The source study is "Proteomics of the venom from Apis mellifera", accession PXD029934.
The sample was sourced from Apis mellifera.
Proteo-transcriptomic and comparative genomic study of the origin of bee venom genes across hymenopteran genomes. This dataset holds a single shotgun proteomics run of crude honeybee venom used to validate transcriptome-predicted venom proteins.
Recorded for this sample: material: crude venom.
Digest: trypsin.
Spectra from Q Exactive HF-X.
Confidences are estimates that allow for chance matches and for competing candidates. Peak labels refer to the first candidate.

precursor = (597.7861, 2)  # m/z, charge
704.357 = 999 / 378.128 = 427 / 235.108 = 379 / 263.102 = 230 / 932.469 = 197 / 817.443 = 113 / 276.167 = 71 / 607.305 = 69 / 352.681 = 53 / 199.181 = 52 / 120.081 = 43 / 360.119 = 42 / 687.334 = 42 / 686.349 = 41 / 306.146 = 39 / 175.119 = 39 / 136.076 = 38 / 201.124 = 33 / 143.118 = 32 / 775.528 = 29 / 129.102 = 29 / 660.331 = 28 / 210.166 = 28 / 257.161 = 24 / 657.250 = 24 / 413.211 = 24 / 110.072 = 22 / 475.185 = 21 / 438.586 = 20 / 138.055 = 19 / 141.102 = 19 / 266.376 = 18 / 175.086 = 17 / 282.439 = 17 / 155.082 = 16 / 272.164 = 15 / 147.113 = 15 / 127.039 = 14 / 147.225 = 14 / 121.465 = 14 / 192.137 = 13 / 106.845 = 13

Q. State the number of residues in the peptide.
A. Its length is 10 residues.

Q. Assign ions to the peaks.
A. 120.081 [F immonium], 175.119 [y1], 235.108 [a2], 263.102 [b2], 276.167 [y2], 352.681 [y6²⁺], 360.119 [b3-H2O], 378.128 [b3], 607.305 [y5], 686.349 [y6-H2O], 687.334 [y6-NH3], 704.357 [y6], 817.443 [y7], 932.469 [y8]

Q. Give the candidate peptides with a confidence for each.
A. DFDLPTTETR
Confidence in the match: high, 99%

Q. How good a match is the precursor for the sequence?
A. Using the theoretical m/z of 597.7855, one obtains an error of +1.0 ppm.

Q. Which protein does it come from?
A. Cysteine proteinase CG12163 isoform X1 (408851, A0A7M7GV42), residues 396 to 405.

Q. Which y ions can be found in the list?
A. y1, y2, y5, y6, y7 and y8.